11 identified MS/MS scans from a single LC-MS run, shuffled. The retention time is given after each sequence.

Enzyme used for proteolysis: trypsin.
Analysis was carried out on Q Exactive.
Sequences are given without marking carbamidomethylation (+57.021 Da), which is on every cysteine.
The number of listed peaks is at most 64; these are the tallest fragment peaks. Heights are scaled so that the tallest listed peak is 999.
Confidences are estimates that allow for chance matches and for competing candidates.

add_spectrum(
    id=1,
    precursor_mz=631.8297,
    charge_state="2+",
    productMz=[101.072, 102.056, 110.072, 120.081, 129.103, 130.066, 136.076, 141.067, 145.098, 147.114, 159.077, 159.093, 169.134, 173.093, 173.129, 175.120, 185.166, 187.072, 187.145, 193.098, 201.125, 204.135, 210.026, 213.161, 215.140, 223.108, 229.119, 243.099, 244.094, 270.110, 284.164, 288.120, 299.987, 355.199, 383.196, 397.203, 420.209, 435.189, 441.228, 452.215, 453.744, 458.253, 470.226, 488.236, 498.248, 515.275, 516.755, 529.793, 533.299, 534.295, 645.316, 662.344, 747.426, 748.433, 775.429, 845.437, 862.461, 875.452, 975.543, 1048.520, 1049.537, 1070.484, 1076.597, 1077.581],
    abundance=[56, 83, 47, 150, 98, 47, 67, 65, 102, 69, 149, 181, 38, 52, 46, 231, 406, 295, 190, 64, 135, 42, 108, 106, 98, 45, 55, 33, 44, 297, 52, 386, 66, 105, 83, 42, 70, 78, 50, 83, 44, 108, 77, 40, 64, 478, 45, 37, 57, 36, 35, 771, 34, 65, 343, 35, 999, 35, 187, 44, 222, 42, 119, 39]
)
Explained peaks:
175.120 y1
458.253 y3
515.275 y4
662.344 y5
775.429 y6
862.461 y7
975.543 y8
1076.597 y9
187.072 b2
288.120 b3
488.236 b5
441.228 y3-NH3
498.248 y4-NH3
645.316 y5-NH3
845.437 y7-NH3
529.793 y9-H2O 2+
270.110 b3-H2O
383.196 b4-H2O
470.226 b5-H2O
159.077 a2
173.129 int LS-CO
187.145 int TL-CO
201.125 int LS
215.140 int TL
102.056 immonium E
120.081 immonium F
159.093 immonium W
Top hit: GETLSIFGPWR
Match confidence: 99%
Retention time: 114.4 min

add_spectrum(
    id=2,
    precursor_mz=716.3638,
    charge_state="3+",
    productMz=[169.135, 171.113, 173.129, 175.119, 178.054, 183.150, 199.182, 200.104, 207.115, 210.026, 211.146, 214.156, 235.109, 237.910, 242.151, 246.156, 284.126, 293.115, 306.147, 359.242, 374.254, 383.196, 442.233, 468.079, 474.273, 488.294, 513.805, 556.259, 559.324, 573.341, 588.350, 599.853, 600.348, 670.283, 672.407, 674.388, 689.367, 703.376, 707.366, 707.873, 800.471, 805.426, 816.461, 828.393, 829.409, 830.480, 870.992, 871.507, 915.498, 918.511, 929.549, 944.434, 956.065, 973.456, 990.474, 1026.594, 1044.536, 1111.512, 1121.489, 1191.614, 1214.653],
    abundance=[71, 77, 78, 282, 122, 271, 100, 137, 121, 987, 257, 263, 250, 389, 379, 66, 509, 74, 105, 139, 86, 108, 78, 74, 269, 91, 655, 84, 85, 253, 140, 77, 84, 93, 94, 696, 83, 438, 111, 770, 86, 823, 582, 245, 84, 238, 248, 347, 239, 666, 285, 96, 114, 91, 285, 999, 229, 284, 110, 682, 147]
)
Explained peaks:
175.119 y1
246.156 y2
374.254 y3
588.350 y5
703.376 y6
816.461 y7
929.549 y8
1026.594 y9
513.805 y9 2+
1214.653 y11
689.367 y12 2+
1121.489 b10
Top hit: DDKNSPIYGMPILDVDKAR
Match confidence: 99%
Likely co-fragmented peptide: QIFEDQLAALER (2+), giving b2 242.151, y5 559.324, y6 672.407, y7 800.471, y8 915.498, y9 1044.536
Retention time: 109.1 min

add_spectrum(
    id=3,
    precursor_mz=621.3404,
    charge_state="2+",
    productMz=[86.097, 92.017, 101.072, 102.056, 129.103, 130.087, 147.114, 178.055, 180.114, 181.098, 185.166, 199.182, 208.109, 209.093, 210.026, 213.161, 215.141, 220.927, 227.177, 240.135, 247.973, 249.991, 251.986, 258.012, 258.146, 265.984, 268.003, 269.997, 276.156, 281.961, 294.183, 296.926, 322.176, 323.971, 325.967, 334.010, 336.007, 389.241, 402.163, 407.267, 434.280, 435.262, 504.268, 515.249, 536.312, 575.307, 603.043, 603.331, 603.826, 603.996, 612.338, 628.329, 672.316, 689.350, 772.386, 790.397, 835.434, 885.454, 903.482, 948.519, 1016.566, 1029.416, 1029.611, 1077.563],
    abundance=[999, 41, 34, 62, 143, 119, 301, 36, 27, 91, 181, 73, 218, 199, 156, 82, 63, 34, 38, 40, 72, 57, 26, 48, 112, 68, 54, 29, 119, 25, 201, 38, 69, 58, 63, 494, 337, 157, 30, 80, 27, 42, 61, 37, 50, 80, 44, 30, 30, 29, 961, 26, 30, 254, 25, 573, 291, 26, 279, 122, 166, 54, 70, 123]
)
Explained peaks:
147.114 y1
276.156 y2
389.241 y3
504.268 y4
575.307 y5
689.350 y6
790.397 y7
903.482 y8
1016.566 y9
129.103 y1-H2O
130.087 y1-NH3
258.146 y2-H2O
772.386 y7-H2O
208.109 b2-H2O
209.093 b2-NH3
322.176 b3-NH3
434.280 b4-H2O
435.262 b4-NH3
536.312 b5-NH3
835.434 b8-H2O
948.519 b9-H2O
1077.563 b10-H2O
101.072 a1
612.338 precursor-H2O 2+
199.182 int IL-CO
215.141 int LT
227.177 int IL
402.163 int TNAD
86.097 immonium L/I
102.056 immonium E
Top hit: QPILTNADLEK
Match confidence: 99%
Retention time: 64.0 min

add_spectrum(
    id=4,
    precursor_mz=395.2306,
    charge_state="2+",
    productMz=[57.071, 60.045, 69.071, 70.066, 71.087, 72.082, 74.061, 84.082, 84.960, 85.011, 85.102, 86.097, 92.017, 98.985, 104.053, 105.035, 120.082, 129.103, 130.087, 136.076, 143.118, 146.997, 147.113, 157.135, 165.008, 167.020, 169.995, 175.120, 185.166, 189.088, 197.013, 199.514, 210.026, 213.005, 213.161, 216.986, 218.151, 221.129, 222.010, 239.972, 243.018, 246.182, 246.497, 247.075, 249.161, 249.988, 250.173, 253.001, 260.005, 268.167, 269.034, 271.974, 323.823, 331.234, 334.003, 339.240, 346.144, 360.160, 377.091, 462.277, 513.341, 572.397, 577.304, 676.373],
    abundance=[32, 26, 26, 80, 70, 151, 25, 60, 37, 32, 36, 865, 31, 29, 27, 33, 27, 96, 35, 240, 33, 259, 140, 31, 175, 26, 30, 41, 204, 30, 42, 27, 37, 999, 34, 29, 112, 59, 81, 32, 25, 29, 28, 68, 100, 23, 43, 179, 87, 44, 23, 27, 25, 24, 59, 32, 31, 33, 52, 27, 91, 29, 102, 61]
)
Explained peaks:
147.113 y1
218.151 y2
331.234 y3
462.277 y4
577.304 y5
676.373 y6
213.161 b2
129.103 y1-H2O
130.087 y1-NH3
185.166 a2
346.144 int VDM
360.160 int DMI
72.082 immonium V
84.082 immonium K-NH3
86.097 immonium L/I
104.053 immonium M
Top hit: IVDMIAK
Match confidence: 99%
Retention time: 54.7 min

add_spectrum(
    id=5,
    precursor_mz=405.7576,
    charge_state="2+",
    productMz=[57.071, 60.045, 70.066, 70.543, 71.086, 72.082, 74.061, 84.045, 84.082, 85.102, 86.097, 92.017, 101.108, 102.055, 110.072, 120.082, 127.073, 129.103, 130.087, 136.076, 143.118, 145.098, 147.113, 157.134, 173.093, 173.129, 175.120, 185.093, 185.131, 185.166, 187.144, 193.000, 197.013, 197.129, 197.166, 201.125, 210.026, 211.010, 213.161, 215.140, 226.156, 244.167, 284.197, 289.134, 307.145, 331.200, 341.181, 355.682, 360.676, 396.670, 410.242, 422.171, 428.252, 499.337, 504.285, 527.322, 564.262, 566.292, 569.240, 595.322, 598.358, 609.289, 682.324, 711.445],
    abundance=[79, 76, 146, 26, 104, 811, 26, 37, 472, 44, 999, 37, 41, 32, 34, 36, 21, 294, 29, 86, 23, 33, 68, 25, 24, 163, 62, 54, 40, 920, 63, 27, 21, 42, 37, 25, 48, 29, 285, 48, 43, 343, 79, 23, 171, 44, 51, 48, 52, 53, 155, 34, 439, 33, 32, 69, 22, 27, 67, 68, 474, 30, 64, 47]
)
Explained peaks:
147.113 y1
244.167 y2
331.200 y3
428.252 y4
527.322 y5
598.358 y6
711.445 y7
213.161 b2
284.197 b3
129.103 y1-H2O
130.087 y1-NH3
226.156 y2-H2O
410.242 y4-H2O
185.166 a2
157.134 int IA-CO
185.093 int PS
185.131 int IA
197.129 int VP
60.045 immonium S
70.066 immonium P
72.082 immonium V
84.082 immonium K-NH3
86.097 immonium L/I
101.108 immonium K
Top hit: VIAVPSPK
Match confidence: 99%
Retention time: 46.3 min

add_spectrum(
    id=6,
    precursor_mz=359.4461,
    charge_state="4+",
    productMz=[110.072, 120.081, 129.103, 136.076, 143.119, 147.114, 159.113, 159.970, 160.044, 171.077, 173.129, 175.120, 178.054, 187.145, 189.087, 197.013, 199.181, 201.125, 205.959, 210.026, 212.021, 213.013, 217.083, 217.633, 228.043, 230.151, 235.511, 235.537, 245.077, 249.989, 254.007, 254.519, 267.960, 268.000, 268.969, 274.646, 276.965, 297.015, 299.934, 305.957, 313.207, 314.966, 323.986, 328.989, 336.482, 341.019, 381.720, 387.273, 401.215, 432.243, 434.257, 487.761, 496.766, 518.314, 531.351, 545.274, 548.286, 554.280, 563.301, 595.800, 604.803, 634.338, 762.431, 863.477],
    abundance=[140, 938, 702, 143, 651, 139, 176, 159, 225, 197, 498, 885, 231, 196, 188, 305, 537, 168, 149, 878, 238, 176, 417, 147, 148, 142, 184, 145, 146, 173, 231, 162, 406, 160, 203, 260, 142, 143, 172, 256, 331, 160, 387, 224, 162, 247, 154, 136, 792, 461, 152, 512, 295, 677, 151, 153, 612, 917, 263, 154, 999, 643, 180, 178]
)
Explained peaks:
175.120 y1
434.257 y3
217.633 y3 2+
563.301 y4
634.338 y5
762.431 y6
381.720 y6 2+
863.477 y7
432.243 y7 2+
496.766 y8 2+
554.280 y9 2+
604.803 y10 2+
487.761 y8-H2O 2+
545.274 y9-H2O 2+
595.800 y10-H2O 2+
199.181 a2
Top hit: IITDETKAEMKR
Match confidence: 95%
Retention time: 57.2 min

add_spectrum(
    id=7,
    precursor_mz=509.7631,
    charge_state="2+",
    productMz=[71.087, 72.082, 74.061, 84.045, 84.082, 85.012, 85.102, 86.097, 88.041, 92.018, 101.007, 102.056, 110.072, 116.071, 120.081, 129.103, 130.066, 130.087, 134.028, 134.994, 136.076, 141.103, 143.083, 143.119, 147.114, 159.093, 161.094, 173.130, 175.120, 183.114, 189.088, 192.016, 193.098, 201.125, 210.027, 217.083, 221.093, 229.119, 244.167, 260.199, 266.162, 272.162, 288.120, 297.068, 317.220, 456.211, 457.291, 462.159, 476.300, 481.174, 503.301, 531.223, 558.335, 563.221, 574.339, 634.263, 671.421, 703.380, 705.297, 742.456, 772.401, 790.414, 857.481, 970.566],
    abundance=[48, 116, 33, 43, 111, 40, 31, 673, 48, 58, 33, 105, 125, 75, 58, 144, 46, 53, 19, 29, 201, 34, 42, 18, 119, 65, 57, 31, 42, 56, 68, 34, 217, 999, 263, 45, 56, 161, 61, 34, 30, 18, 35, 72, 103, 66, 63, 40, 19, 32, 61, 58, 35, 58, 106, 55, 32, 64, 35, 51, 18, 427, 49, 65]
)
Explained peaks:
147.114 y1
260.199 y2
317.220 y3
503.301 y4
574.339 y5
703.380 y6
790.414 y7
229.119 b2
129.103 y1-H2O
130.087 y1-NH3
772.401 y7-H2O
88.041 a1
201.125 a2
217.083 int SE
288.120 int SEA
84.045 immonium E-H2O
84.082 immonium K-NH3
86.097 immonium L/I
102.056 immonium E
159.093 immonium W
Top hit: DLSEAWGIK
Match confidence: 99%
Likely co-fragmented peptide: STGTLVLDALTPGKR (3+), giving y1 175.120, b2 189.088, y4 457.291, y5 558.335, y6 671.421, y7 742.456
Retention time: 95.3 min

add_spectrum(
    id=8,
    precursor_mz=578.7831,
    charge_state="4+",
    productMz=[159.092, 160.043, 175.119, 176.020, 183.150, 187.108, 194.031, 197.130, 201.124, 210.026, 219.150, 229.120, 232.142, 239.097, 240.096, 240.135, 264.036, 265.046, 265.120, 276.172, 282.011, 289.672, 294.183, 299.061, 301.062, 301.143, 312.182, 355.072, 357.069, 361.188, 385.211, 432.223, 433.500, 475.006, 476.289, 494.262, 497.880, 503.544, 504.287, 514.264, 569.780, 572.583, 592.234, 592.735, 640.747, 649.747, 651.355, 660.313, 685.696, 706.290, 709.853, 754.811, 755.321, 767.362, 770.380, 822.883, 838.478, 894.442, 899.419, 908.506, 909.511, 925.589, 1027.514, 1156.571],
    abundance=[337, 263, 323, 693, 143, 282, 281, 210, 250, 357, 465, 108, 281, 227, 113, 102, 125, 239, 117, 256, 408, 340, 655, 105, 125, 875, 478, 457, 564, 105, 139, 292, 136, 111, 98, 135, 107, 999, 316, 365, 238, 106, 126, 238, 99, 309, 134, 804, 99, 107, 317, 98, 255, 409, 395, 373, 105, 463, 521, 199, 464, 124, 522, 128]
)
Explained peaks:
294.183 y2
494.262 y4
770.380 y6
899.419 y7
1027.514 y8
514.264 y8 2+
660.313 y10 2+
709.853 y11 2+
767.362 y12 2+
276.172 b2
504.287 b4
651.355 b5
894.442 b7
1156.571 b9
822.883 y13-NH3 2+
569.780 b9-H2O 2+
476.289 a4
Top hit: FKDIFQDVYEKEFEAEFK
Match confidence: 99%
Retention time: 128.6 min

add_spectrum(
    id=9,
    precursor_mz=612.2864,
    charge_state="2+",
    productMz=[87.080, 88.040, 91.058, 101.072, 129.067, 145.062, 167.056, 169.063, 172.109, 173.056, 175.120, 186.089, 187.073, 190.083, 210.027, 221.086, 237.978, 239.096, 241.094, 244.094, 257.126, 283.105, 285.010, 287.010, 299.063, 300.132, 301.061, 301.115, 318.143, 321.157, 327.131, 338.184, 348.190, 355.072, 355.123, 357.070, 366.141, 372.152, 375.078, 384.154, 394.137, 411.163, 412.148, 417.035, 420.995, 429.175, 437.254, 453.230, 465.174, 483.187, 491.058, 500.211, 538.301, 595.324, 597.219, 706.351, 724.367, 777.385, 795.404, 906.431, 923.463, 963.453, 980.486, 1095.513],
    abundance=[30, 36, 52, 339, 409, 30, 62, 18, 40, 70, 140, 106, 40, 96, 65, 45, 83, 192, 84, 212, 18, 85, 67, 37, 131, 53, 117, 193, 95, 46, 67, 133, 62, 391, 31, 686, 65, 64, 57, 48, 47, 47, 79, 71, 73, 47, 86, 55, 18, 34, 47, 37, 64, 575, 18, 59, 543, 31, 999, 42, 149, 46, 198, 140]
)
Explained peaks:
175.120 y1
338.184 y2
437.254 y3
538.301 y4
595.324 y5
724.367 y6
795.404 y7
923.463 y8
980.486 y9
1095.513 y10
129.067 b2
244.094 b3
301.115 b4
429.175 b5
500.211 b6
321.157 y2-NH3
706.351 y6-H2O
906.431 y8-NH3
453.230 y8-H2O 2+
963.453 y9-NH3
283.105 b4-H2O
411.163 b5-H2O
412.148 b5-NH3
483.187 b6-NH3
101.072 a2
145.062 int DG-CO
173.056 int DG
186.089 int GQ
187.073 int AD
257.126 int GQA
372.152 int ADGQ
88.040 immonium D
Top hit: GADGQAEGTVYR
Match confidence: 99%
Retention time: 37.3 min

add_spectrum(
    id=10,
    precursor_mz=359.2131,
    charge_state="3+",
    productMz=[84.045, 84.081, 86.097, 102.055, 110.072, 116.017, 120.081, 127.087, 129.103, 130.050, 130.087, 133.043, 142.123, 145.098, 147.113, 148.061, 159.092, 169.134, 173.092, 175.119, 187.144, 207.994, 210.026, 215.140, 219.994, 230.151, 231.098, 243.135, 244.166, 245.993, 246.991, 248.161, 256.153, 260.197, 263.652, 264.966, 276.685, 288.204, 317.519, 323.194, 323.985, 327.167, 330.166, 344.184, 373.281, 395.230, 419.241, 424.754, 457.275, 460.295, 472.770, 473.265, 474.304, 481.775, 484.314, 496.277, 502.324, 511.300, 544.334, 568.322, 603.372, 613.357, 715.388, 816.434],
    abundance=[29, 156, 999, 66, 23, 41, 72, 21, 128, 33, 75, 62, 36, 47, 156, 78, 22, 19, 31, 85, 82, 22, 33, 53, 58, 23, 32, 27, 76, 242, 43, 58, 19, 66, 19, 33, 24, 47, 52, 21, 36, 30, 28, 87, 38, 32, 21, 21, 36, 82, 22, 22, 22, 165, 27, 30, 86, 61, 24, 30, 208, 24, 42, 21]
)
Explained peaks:
147.113 y1
248.161 y2
395.230 y3
496.277 y4
424.754 y7 2+
481.775 y8 2+
129.103 y1-H2O
130.087 y1-NH3
230.151 y2-H2O
472.770 y8-H2O 2+
473.265 y8-NH3 2+
84.081 immonium K-NH3
86.097 immonium L/I
120.081 immonium F
Top hit: LNRPVTFTK
Match confidence: 99%
Retention time: 53.1 min

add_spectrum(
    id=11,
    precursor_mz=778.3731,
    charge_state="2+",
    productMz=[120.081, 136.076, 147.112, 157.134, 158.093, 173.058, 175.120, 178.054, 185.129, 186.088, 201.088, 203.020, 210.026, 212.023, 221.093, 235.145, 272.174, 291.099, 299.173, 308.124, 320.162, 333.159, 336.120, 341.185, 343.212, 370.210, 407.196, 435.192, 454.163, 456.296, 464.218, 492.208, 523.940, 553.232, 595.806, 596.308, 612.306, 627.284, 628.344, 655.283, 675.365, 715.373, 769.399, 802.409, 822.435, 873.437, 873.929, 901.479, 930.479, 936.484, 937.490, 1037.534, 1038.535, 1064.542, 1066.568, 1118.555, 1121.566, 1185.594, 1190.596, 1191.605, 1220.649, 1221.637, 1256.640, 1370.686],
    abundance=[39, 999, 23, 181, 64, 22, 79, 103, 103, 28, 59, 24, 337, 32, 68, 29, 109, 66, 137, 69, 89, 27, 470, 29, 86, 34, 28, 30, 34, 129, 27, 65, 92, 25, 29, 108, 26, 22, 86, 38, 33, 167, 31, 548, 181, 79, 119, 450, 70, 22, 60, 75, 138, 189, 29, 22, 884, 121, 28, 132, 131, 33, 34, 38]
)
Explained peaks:
175.120 y1
272.174 y2
343.212 y3
456.296 y4
628.344 y6
715.373 y7
802.409 y8
901.479 y9
1064.542 y10
1121.566 y11
1220.649 y12
173.058 b2
336.120 b3
435.192 b4
492.208 b5
655.283 b6
158.093 y1-NH3
308.124 a3
407.196 a4
464.218 a5
627.284 a6
221.093 int GY
320.162 int GYV
136.076 immonium Y
Top hit: DGYVGYVSSGDLAPR
Match confidence: 99%
Likely co-fragmented peptide: AINAFTNPLTNSYK (2+), giving y1 147.112, b2 185.129, b3 299.173, b4 370.210, y5 612.306, y7 822.435, y8 936.484, y9 1037.534
Retention time: 91.7 min